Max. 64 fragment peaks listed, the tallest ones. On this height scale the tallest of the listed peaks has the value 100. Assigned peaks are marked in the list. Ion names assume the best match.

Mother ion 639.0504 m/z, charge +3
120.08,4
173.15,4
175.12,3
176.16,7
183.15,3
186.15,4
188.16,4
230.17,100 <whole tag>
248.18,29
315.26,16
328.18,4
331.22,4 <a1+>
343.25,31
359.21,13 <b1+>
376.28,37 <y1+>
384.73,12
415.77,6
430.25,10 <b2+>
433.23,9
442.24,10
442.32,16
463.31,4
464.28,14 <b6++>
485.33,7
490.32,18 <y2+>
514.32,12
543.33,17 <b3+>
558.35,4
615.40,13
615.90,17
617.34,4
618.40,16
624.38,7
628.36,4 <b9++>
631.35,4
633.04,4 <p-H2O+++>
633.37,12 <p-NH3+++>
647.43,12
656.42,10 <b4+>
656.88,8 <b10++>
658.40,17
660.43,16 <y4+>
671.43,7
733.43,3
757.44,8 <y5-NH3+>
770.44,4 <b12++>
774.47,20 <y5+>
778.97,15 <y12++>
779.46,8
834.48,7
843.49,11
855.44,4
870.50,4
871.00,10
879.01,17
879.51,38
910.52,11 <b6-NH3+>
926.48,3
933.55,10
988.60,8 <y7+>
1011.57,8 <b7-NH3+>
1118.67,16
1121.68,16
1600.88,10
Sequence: (+229.16)-EALLRDTINGLNK(+229.16)
Chance of being right: 99%
Modified residues: a TMT 6/10/11-plex tag on the N-terminus and a TMT 6/10/11-plex tag on K13 | Molecular formula: C78[13C]8H149N21[15N]2O25 | Theoretical neutral mass: 1914.1304 Da | Precursor mass error: -0.5 ppm | Share of listed intensity explained: 43% | Bond coverage: 10 of 12 | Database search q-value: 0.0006 | Source protein: Peptide-N(4)-(N-acetyl-beta-glucosaminyl)asparagine amidase (NGLY1, Q96IV0) | Organism: Homo sapiens | Measured neutral mass: 1914.129 Da

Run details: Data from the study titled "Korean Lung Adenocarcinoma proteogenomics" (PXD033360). The sample material stems from Homo sapiens. Peptides were produced with trypsin as the protease. These are HCD spectra acquired on Q Exactive.